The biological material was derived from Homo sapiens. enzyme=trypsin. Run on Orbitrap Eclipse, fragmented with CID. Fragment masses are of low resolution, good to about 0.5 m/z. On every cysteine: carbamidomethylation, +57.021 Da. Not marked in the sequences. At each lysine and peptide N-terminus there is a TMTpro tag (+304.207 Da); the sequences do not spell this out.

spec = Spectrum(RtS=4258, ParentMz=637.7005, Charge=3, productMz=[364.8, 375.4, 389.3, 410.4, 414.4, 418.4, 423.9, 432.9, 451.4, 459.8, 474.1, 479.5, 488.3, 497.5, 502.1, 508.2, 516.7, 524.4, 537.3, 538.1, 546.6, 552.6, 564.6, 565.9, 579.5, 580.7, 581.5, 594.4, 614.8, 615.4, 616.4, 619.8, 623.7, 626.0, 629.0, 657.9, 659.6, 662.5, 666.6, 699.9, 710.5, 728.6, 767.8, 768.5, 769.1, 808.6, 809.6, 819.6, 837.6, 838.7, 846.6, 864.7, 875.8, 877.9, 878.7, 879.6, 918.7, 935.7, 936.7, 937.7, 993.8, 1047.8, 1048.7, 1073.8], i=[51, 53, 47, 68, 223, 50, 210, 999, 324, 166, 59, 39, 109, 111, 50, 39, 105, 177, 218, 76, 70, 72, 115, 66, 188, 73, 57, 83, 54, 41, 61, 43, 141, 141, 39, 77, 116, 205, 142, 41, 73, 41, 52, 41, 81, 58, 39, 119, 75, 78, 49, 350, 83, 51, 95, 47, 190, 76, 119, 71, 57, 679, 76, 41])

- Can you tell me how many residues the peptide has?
  11 residues in total.

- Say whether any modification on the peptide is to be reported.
  No modifications to list.

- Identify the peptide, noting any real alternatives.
  LQICVEPTSQK [0.99]

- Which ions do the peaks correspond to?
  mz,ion
432.9,y(5)(2+)
1047.8,b(6)
864.7,y(5)
451.4,y(1)
423.9,y(5)-18(2+)
918.7,b(5)
579.5,y(2)
524.4,b(6)(2+)
459.8,b(5)(2+)
666.6,y(3)
623.7,b(8)(2+)
819.6,b(4)
659.6,b(3)
497.5,y(6)(2+)
1048.7,b(6) 13C
580.7,y(2) 13C
546.6,b(2)
993.8,y(6)
767.8,y(4)
418.4,b(1)
846.6,y(5)-18

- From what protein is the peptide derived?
  Mucosa-associated lymphoid tissue lymphoma translocation protein 1 (MALT1, Q9UDY8), residues 227 to 237.

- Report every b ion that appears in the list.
  b1, b2, b3, b4, b5, b6 and b8.

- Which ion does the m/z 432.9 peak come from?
  The signal at m/z 432.9 corresponds to y(5)(2+), namely the last 5 residues (PTSQK), charge 2+.

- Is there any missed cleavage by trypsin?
  It has none.